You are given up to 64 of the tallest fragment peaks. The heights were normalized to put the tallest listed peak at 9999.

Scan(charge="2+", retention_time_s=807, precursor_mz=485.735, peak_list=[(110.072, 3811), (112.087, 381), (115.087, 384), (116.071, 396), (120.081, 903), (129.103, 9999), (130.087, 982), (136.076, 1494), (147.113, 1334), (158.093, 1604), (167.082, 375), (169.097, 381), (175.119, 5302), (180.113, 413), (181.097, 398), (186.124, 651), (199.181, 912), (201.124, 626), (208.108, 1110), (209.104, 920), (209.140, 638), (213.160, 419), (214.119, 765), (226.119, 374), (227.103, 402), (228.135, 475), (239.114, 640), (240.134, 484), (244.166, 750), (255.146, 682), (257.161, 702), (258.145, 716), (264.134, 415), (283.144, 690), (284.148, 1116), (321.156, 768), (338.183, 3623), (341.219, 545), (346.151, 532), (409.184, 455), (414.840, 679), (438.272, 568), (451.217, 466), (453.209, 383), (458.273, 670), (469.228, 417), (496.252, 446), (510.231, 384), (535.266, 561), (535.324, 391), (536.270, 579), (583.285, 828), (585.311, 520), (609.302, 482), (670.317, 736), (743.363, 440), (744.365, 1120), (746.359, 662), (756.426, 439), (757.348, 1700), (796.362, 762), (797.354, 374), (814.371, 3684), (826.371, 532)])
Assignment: (+57.02)-VGSSSSSFR (high)
Molecular formula: C39H63N13O16; Bonds covered: 6 of 8; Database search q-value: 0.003; Protein: Keratin, type II cytoskeletal 8 (Krt8, P11679); Protein's organism: Mus musculus; Observed mass: 969.455 Da; Residues the ladder does not order: S6-F8
Peaks accounted for: 129.10: a_1; 175.12: y_1; 814.37: y_8; 757.35: y_7; 158.09: y_1-NH3; 120.08: imm F; 583.29: y_5; 214.12: b_2; 670.32: y_6; 283.14: b_3-H2O; 186.12: a_2; 496.25: y_4; 112.09: imm R-NH3

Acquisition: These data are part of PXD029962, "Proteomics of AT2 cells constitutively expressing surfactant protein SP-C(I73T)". Sample: Mus musculus. Proteomic comparison of isolated lung alveolar type 2 cells from postnatal day 21 mice. Mice carry the surfactant protein C I73T knock-in mutation, with or without AT2-specific Emc3 deletion, and are compared with controls. The aim is to see how Emc3 loss changes the proteome altered by the mutation. The sample: strain: C57BL/6J; material: isolated lung alveolar type 2 cells; genotype: Sftpc I73T knock-in (I73T/CreERT). Proteins were cut into peptides with trypsin. These are HCD spectra acquired on Q Exactive HF.